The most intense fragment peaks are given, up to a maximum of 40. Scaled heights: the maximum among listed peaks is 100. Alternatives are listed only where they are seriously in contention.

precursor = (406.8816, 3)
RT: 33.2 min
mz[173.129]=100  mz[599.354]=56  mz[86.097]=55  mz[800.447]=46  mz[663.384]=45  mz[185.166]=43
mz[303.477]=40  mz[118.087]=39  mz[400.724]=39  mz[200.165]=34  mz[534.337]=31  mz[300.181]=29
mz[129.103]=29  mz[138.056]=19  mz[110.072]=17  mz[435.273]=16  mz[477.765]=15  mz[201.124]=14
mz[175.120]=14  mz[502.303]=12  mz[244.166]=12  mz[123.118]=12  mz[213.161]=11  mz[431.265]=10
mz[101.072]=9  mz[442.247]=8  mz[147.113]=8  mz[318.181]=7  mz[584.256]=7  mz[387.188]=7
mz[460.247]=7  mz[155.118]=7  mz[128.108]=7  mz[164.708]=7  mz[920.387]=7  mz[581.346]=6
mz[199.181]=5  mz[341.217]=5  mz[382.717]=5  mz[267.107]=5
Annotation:
- y1, 175.120
- y3, 435.273
- y4, 534.337
- y5, 663.384
- y6, 800.447
- y6^2, 400.724
- b2, 201.124
- a2, 173.129
- a3, 244.166
- int(HE), 267.107
- imm(L/I), 86.097
- imm(H), 110.072
Peptide: TVAM[Oxidation]HEVFLR (99%)
PTMs: oxidation on M4
Calculated mass: 1217.6227 Da
Mass error: +0.2 ppm
Share of listed intensity explained: 47%
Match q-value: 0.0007
Source protein: Sorting nexin 6, isoform B (Snx6, M9NDI3)
Order not fixed by the main ion series: T1-V2, A3-M4, F8-L9
Another precursor seems to contribute: VIPALNGK/2 at m/z 406.26, with y1 147.113, b2 213.161, y3 318.181, y4 431.265, y5 502.303, y6 599.354

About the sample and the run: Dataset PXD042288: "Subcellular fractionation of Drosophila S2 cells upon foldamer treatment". Taxon: Drosophila melanogaster. Conditions of this sample: material: cultured cells; medium: Schneider's Drosophila medium; time: 48 h. The proteins were cleaved with trypsin. Mass spectrometer: Q Exactive HF. Fragmentation method: HCD.